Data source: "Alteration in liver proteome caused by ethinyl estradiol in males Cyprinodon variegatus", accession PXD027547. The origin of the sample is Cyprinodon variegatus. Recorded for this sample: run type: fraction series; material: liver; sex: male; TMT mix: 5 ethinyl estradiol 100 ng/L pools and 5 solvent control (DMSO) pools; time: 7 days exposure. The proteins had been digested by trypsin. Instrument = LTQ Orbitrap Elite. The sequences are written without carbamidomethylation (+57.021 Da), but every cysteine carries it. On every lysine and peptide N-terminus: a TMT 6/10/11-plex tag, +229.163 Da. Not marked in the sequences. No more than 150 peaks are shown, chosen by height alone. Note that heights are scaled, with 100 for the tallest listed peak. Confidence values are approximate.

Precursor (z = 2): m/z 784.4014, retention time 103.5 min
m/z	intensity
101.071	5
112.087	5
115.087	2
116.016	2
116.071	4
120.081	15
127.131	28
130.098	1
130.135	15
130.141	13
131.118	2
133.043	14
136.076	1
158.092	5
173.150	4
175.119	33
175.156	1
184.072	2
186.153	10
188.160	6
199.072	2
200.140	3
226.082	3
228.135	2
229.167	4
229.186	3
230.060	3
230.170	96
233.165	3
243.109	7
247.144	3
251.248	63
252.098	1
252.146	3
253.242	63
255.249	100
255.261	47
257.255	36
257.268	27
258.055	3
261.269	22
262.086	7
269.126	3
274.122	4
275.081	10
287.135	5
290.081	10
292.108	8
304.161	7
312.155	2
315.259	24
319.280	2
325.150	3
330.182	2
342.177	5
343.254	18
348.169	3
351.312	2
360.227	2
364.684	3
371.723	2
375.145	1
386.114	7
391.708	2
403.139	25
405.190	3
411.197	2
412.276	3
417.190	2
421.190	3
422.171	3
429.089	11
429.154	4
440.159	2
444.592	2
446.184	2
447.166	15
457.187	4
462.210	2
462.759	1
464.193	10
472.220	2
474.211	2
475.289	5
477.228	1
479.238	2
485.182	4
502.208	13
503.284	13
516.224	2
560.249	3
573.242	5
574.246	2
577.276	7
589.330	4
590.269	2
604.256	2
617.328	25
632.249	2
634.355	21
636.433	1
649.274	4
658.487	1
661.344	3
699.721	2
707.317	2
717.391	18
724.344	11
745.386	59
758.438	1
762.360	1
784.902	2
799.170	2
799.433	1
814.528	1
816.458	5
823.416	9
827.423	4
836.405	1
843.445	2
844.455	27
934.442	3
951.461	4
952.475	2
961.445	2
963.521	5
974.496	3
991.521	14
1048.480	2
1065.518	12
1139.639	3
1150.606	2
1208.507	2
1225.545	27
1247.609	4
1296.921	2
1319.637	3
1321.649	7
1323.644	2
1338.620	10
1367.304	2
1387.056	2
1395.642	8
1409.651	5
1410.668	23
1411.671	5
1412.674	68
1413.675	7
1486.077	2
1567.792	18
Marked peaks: y1 +R 175.119, y2 +E 304.161, y3 +C 464.193, y4 +I 577.276, y5 +F 724.344, y6 +V 823.416, y8 +NQ 1065.518, y9 +C 1225.545, b1 +I 343.254, b2 +C 503.284, b3 +N 617.328, b4 +Q 745.386, b5 +V 844.455, b6 +F 991.521, y1-NH3 158.092, y2-NH3 287.135, y3-H2O 446.184, y3-NH3 447.166, y4-NH3 560.249, y5-NH3 707.317, y7-NH3 934.442, y8-NH3 1048.480, y9-NH3 1208.507, b5-NH3 827.423, b6-NH3 974.496, b8-NH3 1247.609, a1 315.259, a2 475.289, a3 589.330, a4 717.391, a5 816.458, parent 1567.792, internal-NQV 342.177, internal-VFI 360.227, internal-CNQ 403.139, internal-FIC 421.190, internal-CNQV 502.208, immonium Q 101.071, immonium R-NH3 112.087, immonium F 120.081, immonium C(cam) 133.043, tag ion 230.170, tag reporter 127.131, tag reporter 130.135, tag reporter 130.141
Top candidate: ICNQVFICER
Confidence: 0.99
Modifications: only the fixed ones
Molecular formula: C64[13C]4H111N18[15N]O19S2
Monoisotopic mass: 1566.7850 Da
Matched intensity: 45%
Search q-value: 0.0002
Protein's organism: Cyprinodon variegatus
Order not shown by the fragments: none